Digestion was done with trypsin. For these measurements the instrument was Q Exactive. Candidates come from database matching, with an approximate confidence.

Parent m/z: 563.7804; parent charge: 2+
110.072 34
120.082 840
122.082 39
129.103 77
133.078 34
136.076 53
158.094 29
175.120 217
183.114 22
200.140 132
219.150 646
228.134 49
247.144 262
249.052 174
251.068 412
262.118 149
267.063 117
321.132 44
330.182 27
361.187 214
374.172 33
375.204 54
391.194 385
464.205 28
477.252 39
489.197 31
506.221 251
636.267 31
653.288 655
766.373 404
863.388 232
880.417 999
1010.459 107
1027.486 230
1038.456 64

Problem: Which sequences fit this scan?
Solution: VFNLFDSER
Estimated confidence: 0.99

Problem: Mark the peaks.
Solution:
y_1 175.120
y_3 391.194
y_4 506.221
y_5 653.288
y_6 766.373
y_7 880.417
y_8 1027.486
b_2 247.144
b_3 361.187
y_1-NH3 158.094
y_4-NH3 489.197
y_5-NH3 636.267
y_7-NH3 863.388
y_8-NH3 1010.459
a_2 219.150
int NL-CO 200.140
int NL 228.134
int FN 262.118
int FNL 375.204
immonium F 120.082